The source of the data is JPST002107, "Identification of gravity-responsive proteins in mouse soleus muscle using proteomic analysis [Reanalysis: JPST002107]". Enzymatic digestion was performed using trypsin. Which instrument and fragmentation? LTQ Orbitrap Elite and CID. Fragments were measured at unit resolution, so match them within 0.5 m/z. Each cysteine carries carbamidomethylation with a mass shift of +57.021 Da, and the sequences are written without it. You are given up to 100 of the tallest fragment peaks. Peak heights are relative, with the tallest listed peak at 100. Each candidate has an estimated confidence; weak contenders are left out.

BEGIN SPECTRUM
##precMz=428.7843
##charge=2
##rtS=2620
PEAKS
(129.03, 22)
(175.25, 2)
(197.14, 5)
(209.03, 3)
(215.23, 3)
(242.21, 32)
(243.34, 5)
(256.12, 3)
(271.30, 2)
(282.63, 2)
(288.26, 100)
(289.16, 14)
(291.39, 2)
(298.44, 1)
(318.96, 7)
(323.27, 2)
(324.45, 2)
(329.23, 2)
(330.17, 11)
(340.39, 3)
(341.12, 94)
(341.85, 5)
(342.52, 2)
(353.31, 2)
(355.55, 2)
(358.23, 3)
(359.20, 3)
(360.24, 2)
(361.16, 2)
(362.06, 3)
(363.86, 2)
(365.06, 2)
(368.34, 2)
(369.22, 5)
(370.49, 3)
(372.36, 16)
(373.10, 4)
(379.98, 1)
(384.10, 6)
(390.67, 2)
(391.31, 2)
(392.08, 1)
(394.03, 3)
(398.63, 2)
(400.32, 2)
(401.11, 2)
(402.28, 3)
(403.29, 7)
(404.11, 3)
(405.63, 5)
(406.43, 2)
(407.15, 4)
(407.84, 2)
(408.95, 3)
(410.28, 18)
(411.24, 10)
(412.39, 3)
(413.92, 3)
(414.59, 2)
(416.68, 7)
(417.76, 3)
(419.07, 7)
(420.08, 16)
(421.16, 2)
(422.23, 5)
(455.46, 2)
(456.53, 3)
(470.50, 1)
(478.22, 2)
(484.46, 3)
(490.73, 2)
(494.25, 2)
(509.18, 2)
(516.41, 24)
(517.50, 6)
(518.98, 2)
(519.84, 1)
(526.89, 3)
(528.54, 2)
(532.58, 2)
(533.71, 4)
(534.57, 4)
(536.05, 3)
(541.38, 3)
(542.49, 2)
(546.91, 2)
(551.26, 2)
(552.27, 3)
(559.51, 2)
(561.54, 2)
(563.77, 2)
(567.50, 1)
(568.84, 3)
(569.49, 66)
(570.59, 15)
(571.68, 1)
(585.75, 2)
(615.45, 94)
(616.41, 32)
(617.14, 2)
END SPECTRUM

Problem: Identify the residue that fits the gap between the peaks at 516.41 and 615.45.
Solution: Observed 99.04, residue mass 99.07, matched to valine (V).

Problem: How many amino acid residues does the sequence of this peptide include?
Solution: Its length is 7 residues.

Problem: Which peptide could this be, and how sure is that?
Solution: LKVLDLR (0.99)

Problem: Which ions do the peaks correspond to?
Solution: 288.26 is y2; 615.45 is y5; 569.49 is b5; 242.21 is b2; 616.41 is y5 13C; 516.41 is y4; 372.36 is y6^2; 420.08 is p-H2O^2; 570.59 is b5 13C; 403.29 is y3; 517.50 is y4 13C; 175.25 is y1

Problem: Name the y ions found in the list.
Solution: y1, y2, y3, y4, y5 and y6.

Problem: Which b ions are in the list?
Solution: b2 and b5.

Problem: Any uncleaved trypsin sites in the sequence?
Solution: Missed after K2; count 1.

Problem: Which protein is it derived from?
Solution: Troponin I, slow skeletal muscle (Tnni1, Q9WUZ5), residues 99 to 105; it is shared, with other genes numbering 2.